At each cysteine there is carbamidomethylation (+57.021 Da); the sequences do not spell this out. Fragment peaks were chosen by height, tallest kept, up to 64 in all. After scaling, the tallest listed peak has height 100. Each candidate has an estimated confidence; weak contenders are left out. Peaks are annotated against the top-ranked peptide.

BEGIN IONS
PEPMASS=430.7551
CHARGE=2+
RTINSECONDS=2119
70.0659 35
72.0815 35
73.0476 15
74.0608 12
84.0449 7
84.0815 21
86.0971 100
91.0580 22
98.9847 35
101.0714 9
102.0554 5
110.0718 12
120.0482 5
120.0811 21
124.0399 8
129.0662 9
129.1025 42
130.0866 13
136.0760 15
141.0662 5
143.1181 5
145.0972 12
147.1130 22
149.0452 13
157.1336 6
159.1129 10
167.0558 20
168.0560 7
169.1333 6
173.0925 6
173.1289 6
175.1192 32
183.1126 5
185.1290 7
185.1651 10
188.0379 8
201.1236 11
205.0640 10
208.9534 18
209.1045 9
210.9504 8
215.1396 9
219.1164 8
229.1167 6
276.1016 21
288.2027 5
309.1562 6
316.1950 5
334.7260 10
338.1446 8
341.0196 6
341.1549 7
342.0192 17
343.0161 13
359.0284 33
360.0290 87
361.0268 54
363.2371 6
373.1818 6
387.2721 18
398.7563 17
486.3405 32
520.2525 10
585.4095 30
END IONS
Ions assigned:
mz,ion
175.1192,y1
288.2027,y2
387.2721,y3
486.3405,y4
585.4095,y5
129.0662,b2
276.1016,b3
101.0714,a2
398.7563,precursor-CH4SO^2+
72.0815,immonium V
86.0971,immonium L/I
Peptide: AGM(+15.99)VVVIR [0.99]
Chemical formula: C37H69N11O10S; Theoretical neutral mass: 859.4950 Da; Bonds covered: 6 of 7; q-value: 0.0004; From protein: dihydroxy-acid dehydratase (DAD, D7FUG8); Residues: 83-90; Organism: Ectocarpus siliculosus; Observed mass: 859.496 Da; Order not fixed by the main ion series: A1-G2

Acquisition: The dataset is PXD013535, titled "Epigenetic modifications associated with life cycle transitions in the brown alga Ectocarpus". Sample species: Ectocarpus siliculosus. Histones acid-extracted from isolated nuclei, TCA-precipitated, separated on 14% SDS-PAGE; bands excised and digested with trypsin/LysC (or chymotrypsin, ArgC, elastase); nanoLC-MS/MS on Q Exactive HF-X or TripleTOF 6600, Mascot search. Conditions of this sample: strain: Ec32; material: histones from isolated nuclei; extract: acid-extracted histones, SDS-PAGE gel band, protease digest. Enzymatic digestion was performed using trypsin. Spectra were acquired by HCD fragmentation; the instrument was Q Exactive HF-X.